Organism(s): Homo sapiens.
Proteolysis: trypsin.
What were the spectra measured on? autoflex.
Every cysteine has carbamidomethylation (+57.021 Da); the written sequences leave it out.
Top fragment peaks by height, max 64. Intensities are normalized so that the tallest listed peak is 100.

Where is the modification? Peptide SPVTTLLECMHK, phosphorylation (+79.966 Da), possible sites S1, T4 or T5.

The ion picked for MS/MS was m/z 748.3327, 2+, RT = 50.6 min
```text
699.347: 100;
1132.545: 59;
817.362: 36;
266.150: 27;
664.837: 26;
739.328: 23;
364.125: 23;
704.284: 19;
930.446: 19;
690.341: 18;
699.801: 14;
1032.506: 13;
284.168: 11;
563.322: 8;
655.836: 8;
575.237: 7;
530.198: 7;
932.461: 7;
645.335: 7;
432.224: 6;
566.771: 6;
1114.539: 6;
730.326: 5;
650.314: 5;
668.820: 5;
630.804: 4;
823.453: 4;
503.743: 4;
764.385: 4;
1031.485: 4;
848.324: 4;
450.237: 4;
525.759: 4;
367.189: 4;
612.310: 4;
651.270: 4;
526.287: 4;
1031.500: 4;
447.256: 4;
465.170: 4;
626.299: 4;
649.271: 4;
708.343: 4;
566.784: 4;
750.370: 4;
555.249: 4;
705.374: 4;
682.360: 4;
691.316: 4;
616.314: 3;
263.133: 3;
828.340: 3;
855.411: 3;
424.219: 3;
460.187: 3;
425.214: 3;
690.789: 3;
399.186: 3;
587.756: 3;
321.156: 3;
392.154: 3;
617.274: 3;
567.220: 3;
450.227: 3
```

The modification is on S1: S[Phospho]PVTTLLECMHK. S1, not T4, is consistent with b3 at 364.125, y11²⁺ at 664.837 and y9 at 1132.545. Agreement with b3 at 364.125, y11²⁺ at 664.837 and y9 at 1132.545 is found for S1 but not for T5.

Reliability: confident, 99%
Interpreted peaks: 699.35 precursor-H3PO4²⁺, 1132.55 y9, 817.36 y6, 266.15 b3-H3PO4, 664.84 y11²⁺, 739.33 precursor-H2O²⁺, 364.13 b3, 704.28 y5, 930.45 y7, 284.17 y2, 655.84 y11-H2O²⁺, 575.24 y4, 1114.54 b10-H3PO4, 823.45 b8-H3PO4, 1031.50 y8, 465.17 b4, 626.30 b11-H3PO4²⁺, 566.78 y9²⁺, 616.31 y10²⁺